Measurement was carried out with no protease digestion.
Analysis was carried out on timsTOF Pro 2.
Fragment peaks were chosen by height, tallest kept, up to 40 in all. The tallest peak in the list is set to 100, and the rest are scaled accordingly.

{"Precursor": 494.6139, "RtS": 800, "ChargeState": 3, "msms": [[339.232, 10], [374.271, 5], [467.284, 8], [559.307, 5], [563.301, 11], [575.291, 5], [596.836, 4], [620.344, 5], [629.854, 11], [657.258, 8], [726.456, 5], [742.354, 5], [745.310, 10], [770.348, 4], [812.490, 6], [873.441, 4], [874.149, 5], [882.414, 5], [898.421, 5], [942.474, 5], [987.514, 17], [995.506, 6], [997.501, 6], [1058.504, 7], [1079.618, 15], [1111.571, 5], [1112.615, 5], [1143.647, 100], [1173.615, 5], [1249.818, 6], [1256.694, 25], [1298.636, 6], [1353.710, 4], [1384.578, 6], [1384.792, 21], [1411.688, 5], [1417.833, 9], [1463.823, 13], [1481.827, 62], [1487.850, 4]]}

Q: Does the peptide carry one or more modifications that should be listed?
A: Yes, it is modified: oxidation on M6.

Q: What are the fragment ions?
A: 339.232 = b3, 374.271 = y3, 563.301 = y10-H2O^2, 620.344 = y11-NH3^2, 657.258 = PSM[+15.9949]STH internal, 812.490 = y7, 942.474 = y8-NH3, 995.506 = b9, 1079.618 = y10-CH4SO, 1143.647 = y10, 1256.694 = y11, 1384.792 = y12, 1481.827 = p

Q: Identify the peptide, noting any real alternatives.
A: PKIPSM[+15.9949]STHIKVK (firm, 99%)

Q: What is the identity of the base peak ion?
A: m/z 1143.647: y10, the last 10 residues (PSMSTHIKVK), charge 1+.

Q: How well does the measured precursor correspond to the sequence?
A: The calculated m/z is 494.6218, so the error is -16.0 ppm.

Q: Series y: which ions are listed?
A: y3, y7, y10, y11 and y12.